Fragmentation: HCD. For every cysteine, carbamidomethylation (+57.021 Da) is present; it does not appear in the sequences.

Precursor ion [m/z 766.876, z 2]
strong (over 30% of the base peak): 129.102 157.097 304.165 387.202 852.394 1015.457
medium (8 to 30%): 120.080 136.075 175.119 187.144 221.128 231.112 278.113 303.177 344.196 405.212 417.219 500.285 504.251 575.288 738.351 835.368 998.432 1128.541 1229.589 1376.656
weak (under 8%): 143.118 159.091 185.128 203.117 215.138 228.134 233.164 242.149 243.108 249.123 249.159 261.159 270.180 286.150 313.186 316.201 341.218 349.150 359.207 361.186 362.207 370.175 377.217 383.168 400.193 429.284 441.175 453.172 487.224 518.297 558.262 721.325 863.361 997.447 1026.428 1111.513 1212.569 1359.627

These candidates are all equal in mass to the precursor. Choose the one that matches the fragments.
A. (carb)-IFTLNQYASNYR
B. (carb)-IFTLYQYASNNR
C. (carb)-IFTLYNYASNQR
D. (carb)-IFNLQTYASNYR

(carb)-IFTLYNYASNQR, listed as C.

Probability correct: 0.99
Fragment ions: 175.119 (y1), 303.177 (y2), 417.219 (y3), 504.251 (y4), 575.288 (y5), 738.351 (y6), 852.394 (y7), 1015.457 (y8), 1128.541 (y9), 1229.589 (y10), 1376.656 (y11), 157.097 (b1), 304.165 (b2), 405.212 (b3), 518.297 (b4), 400.193 (y3-17), 487.224 (y4-17), 558.262 (y5-17), 721.325 (y6-17), 835.368 (y7-17), 997.447 (y8-18), 998.432 (y8-17), 1111.513 (y9-17), 1359.627 (y11-17), 387.202 (b3-18), 500.285 (b4-18), 1212.569 (b10-18), 129.102 (a1), 377.217 (a3), 187.144 (TL-28 internal), 215.138 (TL internal), 221.128 (FT-28 internal), 231.112 (FT-18 internal), 243.108 (NQ internal), 249.123 (FT internal), 278.113 (YN internal), 344.196 (FTL-18 internal), 349.150 (NYA internal), 362.207 (FTL internal), 441.175 (YNY internal), 120.080 (immonium F), 136.075 (immonium Y)